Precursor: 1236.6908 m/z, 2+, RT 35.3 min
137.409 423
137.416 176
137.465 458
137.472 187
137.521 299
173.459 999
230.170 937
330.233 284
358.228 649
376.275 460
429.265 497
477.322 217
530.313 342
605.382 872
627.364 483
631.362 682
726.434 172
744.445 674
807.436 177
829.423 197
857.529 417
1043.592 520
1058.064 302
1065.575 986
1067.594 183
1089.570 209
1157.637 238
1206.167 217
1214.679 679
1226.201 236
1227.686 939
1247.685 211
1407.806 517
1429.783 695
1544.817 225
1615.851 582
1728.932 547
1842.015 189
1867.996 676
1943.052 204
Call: [TMT6plex]-QATTIIADNIIFLSDQTK[TMT6plex] plus a sodium ion in place of a proton (+21.982 Da), site not determined, strong
Taxon: Homo sapiens
Neutral mass: 2471.367 Da
Fragment matches: 1227.69: prec-H2O++ | 230.17: intact tag | 605.38: y3 | 1429.78: y10 | 631.36: b4 | 1868.00: b15 | 744.45: b5 | 358.23: b1 | 1615.85: y12 | 1728.93: y13 | 1043.59: b8 | 429.27: b2 | 376.28: y1 | 857.53: b6 | 530.31: b3 | 330.23: a1 | 1157.64: b9 | 1544.82: y11 | 477.32: y2 | 1089.57: y7 | 1943.05: y15 | 829.42: y5 | 1842.02: y14 | 726.43: b5-H2O

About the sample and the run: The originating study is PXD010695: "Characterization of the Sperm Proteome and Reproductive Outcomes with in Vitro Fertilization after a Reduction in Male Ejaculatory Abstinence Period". Biological source: Homo sapiens. The study asks why semen from a short ejaculatory abstinence gives better sperm quality and IVF outcomes. Normal men gave a semen sample after 3–7 days of abstinence and a second one after 1–3 hours, and sperm proteomes and protein lysine modifications were compared between the two abstinence periods. The sample: material: sperm from semen; clinical group: normal. The proteins had been digested by trypsin. The fragmentation method was HCD, and the measurements were made on Orbitrap Fusion.